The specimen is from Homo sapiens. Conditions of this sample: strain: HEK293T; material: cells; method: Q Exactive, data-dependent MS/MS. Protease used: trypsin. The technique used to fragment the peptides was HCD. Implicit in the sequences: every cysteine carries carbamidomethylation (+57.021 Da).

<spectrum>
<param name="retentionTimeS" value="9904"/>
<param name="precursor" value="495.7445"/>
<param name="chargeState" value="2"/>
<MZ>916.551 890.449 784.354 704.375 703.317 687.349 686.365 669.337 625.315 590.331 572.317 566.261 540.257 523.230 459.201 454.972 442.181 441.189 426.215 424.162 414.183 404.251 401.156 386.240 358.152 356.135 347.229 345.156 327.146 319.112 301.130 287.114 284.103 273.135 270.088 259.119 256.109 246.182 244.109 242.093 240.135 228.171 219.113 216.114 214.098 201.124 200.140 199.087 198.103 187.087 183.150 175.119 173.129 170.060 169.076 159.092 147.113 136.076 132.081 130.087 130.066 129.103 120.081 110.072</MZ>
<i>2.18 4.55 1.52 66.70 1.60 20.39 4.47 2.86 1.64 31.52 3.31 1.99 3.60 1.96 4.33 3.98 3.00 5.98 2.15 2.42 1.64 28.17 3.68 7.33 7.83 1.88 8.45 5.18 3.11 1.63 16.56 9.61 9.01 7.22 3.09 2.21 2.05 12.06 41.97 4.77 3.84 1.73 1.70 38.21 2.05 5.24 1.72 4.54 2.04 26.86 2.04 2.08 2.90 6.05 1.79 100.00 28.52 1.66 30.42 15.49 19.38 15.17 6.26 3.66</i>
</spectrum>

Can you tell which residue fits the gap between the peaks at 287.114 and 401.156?
Between the peaks lies a gap of 114.042, matching asparagine (N), for which the residue mass is 114.043.

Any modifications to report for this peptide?
Yes, carbamylation on the N-terminus.

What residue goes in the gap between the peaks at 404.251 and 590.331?
Peak-to-peak difference 186.080; matches tryptophan (W), residue mass 186.079.

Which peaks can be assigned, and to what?
147.113: y1 | 246.182: y2 | 347.229: y3 | 404.251: y4 | 590.331: y5 | 704.375: y6 | 890.449: y7 | 287.114: b2 | 401.156: b3 | 129.103: y1-H2O | 130.087: y1-NH3 | 228.171: y2-H2O | 386.240: y4-H2O | 572.317: y5-H2O | 686.365: y6-H2O | 687.349: y6-NH3 | 259.119: a2 | 173.129: TV-CO internal | 201.124: TV internal | 216.114: WG-CO internal | 244.109: WG internal | 273.135: WN-CO internal | 301.130: WN internal | 327.146: WGT-H2O internal | 345.156: WGT internal | 358.152: NWG internal | 459.201: NWGT internal | 159.092: W immonium

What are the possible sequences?
- (carb)-GWNWGTVK - confident, 99%

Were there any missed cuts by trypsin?
Missed sites: 0.